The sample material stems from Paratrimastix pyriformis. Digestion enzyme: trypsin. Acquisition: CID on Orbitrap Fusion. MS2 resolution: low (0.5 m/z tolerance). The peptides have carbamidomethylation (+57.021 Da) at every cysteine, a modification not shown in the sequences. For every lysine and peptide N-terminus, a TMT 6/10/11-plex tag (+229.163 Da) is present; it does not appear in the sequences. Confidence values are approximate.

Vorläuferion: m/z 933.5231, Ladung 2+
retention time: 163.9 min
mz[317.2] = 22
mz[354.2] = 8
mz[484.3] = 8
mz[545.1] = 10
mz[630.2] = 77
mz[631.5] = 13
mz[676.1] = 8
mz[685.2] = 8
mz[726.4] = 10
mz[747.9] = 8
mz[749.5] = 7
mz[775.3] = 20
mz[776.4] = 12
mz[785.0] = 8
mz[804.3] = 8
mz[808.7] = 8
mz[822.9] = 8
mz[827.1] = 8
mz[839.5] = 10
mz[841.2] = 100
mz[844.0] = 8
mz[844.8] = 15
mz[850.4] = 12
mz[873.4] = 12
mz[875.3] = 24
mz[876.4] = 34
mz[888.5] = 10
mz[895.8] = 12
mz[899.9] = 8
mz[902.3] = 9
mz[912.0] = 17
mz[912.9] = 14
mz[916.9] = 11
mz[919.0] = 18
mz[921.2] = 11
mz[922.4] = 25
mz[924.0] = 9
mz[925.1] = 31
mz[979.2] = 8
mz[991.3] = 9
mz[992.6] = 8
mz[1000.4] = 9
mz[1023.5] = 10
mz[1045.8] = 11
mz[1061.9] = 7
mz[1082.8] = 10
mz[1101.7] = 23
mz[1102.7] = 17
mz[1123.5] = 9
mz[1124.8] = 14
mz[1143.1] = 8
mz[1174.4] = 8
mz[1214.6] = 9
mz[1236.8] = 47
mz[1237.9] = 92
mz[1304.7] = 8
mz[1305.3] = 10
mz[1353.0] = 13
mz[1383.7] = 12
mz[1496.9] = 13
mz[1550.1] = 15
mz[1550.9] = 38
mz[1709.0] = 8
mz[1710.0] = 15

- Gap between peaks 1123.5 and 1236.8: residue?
  Peak-to-peak difference 113.3; matches leucine or isoleucine (L/I), residue mass 113.1.

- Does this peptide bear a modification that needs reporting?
  No reportable modification.

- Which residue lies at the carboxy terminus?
  Residue: arginine (R).

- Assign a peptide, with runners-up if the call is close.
  SPTDLTFPFFLPVR
Confidence in the match: 99%

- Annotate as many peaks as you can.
  317.2 = b1, 354.2 = y3-NH3, 484.3 = y4, 630.2 = b4, 631.5 = y5, 844.8 = b6, 1123.5 = y9, 1236.8 = y10, 1550.1 = y13

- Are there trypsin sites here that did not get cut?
  Missed cleavages: none.

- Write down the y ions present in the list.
  y4, y5, y9, y10 and y13.

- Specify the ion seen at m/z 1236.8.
  m/z 1236.8 is due to y10, that is, the last 10 residues (LTFPFFLPVR), charge 1+.

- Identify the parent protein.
  Uncharacterized protein (PAPYR_11691, A0ABQ8U609), residues 302 to 315; number of other genes with the same peptide: 1.